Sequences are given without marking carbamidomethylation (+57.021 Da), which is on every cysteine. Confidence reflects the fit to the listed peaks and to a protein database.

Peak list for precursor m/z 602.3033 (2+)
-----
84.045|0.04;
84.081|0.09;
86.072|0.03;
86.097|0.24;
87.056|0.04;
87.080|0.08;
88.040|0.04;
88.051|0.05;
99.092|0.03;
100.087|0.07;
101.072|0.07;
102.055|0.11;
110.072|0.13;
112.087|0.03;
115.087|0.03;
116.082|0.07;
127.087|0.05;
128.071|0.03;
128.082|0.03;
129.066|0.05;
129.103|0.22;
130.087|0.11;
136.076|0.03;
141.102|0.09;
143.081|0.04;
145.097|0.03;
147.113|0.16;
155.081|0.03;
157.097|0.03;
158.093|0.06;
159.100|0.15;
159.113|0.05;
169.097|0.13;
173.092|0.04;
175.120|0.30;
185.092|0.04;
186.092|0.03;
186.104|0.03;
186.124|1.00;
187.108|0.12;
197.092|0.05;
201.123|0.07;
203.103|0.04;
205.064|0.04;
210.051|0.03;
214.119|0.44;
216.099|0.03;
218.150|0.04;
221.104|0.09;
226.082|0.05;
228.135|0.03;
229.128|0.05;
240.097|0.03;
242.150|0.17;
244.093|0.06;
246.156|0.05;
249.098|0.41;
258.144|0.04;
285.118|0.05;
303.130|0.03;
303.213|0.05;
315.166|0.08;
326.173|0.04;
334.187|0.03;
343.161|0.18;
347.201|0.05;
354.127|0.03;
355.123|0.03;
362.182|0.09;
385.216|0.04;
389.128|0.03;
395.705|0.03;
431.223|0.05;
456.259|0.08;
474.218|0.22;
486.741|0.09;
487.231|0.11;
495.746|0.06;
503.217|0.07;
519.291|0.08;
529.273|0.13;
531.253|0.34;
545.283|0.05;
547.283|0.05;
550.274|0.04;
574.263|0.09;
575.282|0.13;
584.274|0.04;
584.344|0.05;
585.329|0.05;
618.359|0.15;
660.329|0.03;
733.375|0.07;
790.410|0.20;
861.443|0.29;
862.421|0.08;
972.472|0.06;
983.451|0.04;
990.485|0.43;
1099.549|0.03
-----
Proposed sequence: NVEAGDVSERK (confident)
Mods: none | Molecular formula: C48H82N16O20 | Mass error: +2.4 ppm | Intensity explained: 45% | Bond coverage: 9 of 10 | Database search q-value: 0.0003 | Source protein: Polypeptide N-acetylgalactosaminyltransferase 3 (gly-3, P34678) | Stretches of unproven order: S8-E9
Explained peaks:
ion	m/z
y1+	147.11
y2+	303.21
y4+	519.29
y5+	618.36
y6+	733.38
y7+	790.41
y7++	395.71
y8+	861.44
y8++	431.22
y9+	990.49
y9++	495.75
y10++	545.28
b2+	214.12
b3+	343.16
y1-H2O+	129.10
y1-NH3+	130.09
y9-H2O+	972.47
y9-H2O++	486.74
y9-NH3++	487.23
b2-NH3+	197.09
a1+	87.06
a2+	186.12
a3+	315.17
int AGD	244.09
Imm-E-H2O	84.05
Imm-K-NH3	84.08
Imm-D	88.04
Imm-E	102.06
Imm-R-NH3	112.09

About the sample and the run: Species listed for the study: Caenorhabditis elegans and Homo sapiens. Protein cleavage by trypsin. Precursors were fragmented using HCD; instrument: Q Exactive HF.